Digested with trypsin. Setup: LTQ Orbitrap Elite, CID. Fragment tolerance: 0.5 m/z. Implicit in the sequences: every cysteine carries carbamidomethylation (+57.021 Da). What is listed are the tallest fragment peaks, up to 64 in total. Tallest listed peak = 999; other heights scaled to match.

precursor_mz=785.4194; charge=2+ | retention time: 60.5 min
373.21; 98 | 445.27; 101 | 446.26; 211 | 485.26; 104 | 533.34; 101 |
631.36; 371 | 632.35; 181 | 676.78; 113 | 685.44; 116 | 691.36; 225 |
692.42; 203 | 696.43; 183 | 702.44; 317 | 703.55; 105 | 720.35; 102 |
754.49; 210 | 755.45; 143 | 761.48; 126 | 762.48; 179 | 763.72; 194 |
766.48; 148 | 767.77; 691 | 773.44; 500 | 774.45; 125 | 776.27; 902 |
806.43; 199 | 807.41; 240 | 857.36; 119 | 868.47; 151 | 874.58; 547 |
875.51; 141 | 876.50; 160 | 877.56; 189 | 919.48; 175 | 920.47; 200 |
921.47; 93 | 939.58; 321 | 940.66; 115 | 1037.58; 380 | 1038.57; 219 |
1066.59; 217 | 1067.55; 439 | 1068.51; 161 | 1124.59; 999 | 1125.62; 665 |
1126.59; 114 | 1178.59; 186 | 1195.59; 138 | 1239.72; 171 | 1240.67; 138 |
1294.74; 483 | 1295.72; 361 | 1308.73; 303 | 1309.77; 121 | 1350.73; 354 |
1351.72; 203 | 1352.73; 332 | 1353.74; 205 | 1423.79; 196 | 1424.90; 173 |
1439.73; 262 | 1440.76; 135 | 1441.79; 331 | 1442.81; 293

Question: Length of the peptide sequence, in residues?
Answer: The peptide has 15 residues.

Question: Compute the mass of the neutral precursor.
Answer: The neutral mass is 1568.824 Da, from (m/z − 1.00728) × 2.

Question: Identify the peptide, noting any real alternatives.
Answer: KFGISYTAAGENIAK
Match confidence: 0.99

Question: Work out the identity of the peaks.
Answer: 445.27 [y4], 631.36 [y6], 702.44 [y7], 773.44 [y8], 874.58 [y9], 1037.58 [y10], 1124.59 [y11], 1294.74 [y13], 1441.79 [y14], 446.26 [b4], 533.34 [b5], 696.43 [b6], 868.47 [b8], 939.58 [b9], 1239.72 [b12], 1352.73 [b13], 1423.79 [b14], 685.44 [y7-NH3], 776.27 [precursor-H2O^2+], 632.35 [y6 iso1], 703.55 [y7 iso1], 774.45 [y8 iso1], 875.51 [y9 iso1], 940.66 [b9 iso1], 1038.57 [y10 iso1], 1240.67 [b12 iso1], 1295.72 [y13 iso1], 1353.74 [b13 iso1], 1424.90 [b14 iso1], 1442.81 [y14 iso1]

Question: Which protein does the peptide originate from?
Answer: Putative YkwD family protein (HNR31_002365, A0A7W0BZG6), residues 179 to 193.

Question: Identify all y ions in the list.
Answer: y4, y6, y7, y8, y9, y10, y11, y13 and y14.